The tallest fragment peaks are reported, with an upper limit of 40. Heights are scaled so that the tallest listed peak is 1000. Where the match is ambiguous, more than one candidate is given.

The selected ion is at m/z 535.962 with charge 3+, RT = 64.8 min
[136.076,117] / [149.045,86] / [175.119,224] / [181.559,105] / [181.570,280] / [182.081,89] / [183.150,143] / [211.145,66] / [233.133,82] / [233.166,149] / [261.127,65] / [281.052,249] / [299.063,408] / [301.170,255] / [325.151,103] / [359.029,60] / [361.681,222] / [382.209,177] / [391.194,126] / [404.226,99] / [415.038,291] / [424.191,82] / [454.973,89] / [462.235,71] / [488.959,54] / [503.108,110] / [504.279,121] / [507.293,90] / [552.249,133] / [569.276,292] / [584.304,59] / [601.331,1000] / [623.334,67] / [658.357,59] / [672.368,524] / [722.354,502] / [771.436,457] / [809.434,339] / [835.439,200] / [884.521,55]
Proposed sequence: M(+15.99)IYQK(+42.01)IVAPLTDR
P(correct): 0.99
Matched intensity: 59% | Bonds covered: 10 of 12 | Protein: Protein YOP1 (YOP1, Q12402) | Position in protein: 138-150 | Organism: Saccharomyces cerevisiae
Fragment ions: 136.076: imm. Y | 175.119: y1 | 183.150: PL-CO internal | 211.145: PL internal | 233.133: a2 | 261.127: b2 | 301.170: y5(2+) | 361.681: b5(2+) | 391.194: y3 | 424.191: b3 | 462.235: YQK(+42.01) internal | 504.279: y4 | 552.249: b4 | 584.304: y5-NH3 | 601.331: y5 | 658.357: b5-CH4SO | 672.368: y6 | 722.354: b5 | 771.436: y7 | 835.439: b6 | 884.521: y8

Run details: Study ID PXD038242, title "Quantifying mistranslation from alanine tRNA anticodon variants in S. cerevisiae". Origin (species): Saccharomyces cerevisiae. The sample: material: cells; medium: medium lacking leucine and uracil. Proteins were cut into peptides with trypsin. Which instrument and fragmentation? Orbitrap Eclipse and HCD.